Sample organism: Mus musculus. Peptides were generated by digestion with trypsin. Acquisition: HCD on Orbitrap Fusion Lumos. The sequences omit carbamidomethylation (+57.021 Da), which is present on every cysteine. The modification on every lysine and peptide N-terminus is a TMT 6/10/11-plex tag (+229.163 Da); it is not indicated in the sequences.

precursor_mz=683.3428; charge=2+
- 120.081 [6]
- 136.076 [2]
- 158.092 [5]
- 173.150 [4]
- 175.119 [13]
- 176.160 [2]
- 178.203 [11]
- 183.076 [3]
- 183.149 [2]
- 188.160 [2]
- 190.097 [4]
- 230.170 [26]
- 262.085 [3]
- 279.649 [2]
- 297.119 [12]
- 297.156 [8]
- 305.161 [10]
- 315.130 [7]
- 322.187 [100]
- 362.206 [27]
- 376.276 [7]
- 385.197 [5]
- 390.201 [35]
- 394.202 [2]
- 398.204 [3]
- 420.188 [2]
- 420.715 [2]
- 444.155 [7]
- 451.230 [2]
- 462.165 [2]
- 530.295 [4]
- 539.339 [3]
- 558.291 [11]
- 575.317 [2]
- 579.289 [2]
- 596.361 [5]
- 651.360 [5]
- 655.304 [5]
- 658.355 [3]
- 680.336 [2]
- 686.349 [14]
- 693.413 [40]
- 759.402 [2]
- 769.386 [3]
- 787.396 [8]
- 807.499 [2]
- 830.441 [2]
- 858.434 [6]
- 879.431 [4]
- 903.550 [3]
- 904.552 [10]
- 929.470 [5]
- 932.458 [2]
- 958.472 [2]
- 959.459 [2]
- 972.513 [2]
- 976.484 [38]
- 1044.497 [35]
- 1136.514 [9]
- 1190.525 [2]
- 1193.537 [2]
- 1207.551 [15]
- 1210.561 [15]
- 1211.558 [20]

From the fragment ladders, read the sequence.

Charge 2+ and m/z 683.3428 put the neutral mass of the precursor at 1364.671 Da.

y ladder as read from the C-terminus, with water plus a proton (19.018) as the base:
y1 175.119: +156.101 = R
y2 322.187: +147.068 = F
y? 579.289: +257.102 = a gap that could be A + W, or C(+57.02) + P, or E + Q
y? 680.336: +101.047 = T
y? 879.431: +199.095 = a gap that could be A + Q
y? 976.484: +97.053 = P
Going from the last y ion to the whole peptide (MH+): 389.19 = C(+57.02) with the terminal +229.16

b series | from N-terminus | start H+ (1.007):
b1 390.201: +389.194 = C(+57.02) with the terminal +229.16
b3 558.291: +168.090 = a gap that could be A + P
b4 686.349: +128.058 = Q
b5 787.396: +101.047 = T
b6 858.434: +71.038 = A
b7 929.470: +71.036 = A
b8 1044.497: +115.027 = D
Going from the last b ion to the whole peptide (MH+ minus water): 303.17 = a gap that could be F + R

Given the precursor mass, the b ion at 558.291 and the y ion at 879.431 break bonds that are 71.04 apart: A

The peptide comes out as CPAQTAADFR, calculated mass 1364.671 Da.

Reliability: 99%
Peak identities:
| m/z | ion |
|---|---|
| 120.081 | imm. F |
| 158.092 | y1-17 |
| 175.119 | y1 |
| 230.170 | whole tag |
| 297.156 | internal PAQ |
| 305.161 | y2-17 |
| 322.187 | y2 |
| 362.206 | a1 |
| 390.201 | b1 |
| 398.204 | internal PAQT |
| 420.188 | y3-17 |
| 530.295 | a3 |
| 558.291 | b3 |
| 579.289 | y5 |
| 658.355 | a4 |
| 680.336 | y6 |
| 686.349 | b4 |
| 759.402 | a5 |
| 769.386 | b5-18 |
| 787.396 | b5 |
| 830.441 | a6 |
| 858.434 | b6 |
| 879.431 | y8 |
| 929.470 | b7 |
| 958.472 | y9-18 |
| 959.459 | y9-17 |
| 976.484 | y9 |
| 1044.497 | b8 |